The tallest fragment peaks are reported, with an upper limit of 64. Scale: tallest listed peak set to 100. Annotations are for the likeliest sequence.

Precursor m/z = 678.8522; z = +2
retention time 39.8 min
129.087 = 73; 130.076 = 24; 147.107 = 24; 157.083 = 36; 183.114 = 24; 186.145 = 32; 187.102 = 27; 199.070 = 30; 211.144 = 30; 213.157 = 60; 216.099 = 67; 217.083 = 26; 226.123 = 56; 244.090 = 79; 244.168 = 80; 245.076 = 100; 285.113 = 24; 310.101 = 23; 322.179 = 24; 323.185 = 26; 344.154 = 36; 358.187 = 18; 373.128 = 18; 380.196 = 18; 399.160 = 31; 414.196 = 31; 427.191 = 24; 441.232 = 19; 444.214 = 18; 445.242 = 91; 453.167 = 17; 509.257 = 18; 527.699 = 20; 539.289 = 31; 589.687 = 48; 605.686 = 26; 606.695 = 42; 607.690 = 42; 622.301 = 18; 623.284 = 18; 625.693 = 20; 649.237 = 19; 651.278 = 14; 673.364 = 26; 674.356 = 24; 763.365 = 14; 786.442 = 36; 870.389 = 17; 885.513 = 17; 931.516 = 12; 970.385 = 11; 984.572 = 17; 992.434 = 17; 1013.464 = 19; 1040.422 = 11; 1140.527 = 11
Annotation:
445.242 y4
244.168 y2
244.090 b3
216.099 a3
786.442 y7
673.364 y6
885.513 y8
984.572 y9
Hits: {"GADEVVLVESNPK": "99%"}
PTMs: none; Calculated mass: 1355.6933 Da; Precursor mass error: -2.5 ppm; Bond coverage: 7 of 12; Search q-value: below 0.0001; Protein match: N6-adenine-specific methylase (Cgl1328, Q8NQU6); Organism: Corynebacterium glutamicum

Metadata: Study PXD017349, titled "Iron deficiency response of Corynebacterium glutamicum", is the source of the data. The sample was sourced from Corynebacterium glutamicum ATCC 13032. The digestion used trypsin. For these measurements the instrument was TripleTOF 6600.